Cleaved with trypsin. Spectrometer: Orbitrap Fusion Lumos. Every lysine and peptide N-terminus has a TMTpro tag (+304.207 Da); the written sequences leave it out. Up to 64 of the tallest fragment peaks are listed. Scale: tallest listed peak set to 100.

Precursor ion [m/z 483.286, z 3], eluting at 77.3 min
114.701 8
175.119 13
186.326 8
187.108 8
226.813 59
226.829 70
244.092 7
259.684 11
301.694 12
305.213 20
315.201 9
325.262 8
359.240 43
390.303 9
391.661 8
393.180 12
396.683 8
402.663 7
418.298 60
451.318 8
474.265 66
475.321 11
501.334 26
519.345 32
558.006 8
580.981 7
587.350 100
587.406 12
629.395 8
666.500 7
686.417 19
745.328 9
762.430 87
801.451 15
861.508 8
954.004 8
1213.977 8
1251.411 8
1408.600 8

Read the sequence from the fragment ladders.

Charge 3+ and m/z 483.286 put the neutral mass of the precursor at 1446.836 Da.

Start at 19.018 (water plus a proton) and follow the y series from the C-terminus:
y1 175.119: +156.101 = R
y3 359.240: +184.121 = a gap consistent with A + L/I
y4 474.265: +115.025 = D
y5 587.350: +113.085 = L/I
y6 686.417: +99.067 = V
y7 801.451: +115.034 = D
From the last y ion up to MH+: 646.39 = a gap consistent with R + W, after taking off the terminal +304.21

b series, N-terminal end first, starting from the mass of a proton (1.007):
b1 418.298: +417.291 = L/I with the terminal +304.21
b2 519.345: +101.047 = T
b4 762.430: +243.085 = a gap consistent with D + Q, or E + N, or G + W

Given the precursor mass, the b ion at 519.345 and the y ion at 801.451 break bonds that are 128.05 apart: Q

Result: LTQDVLD[184.121 Da]R, incomplete where a mass is shown. Any L could be I.

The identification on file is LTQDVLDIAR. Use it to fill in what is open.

IA weighs 184.121, for the gap of 184.121.
The peptide's calculated mass is 1446.837 Da.

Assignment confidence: near certain
Identified fragments: y1 = 175.119 | int(QD) = 244.092 | cleaved tag = 305.213 | y3 = 359.240 | a1 = 390.303 | b1 = 418.298 | y4 = 474.265 | b2-H2O = 501.334 | b2 = 519.345 | y5 = 587.350 | b3-H2O = 629.395 | y6 = 686.417 | b4 = 762.430 | y7 = 801.451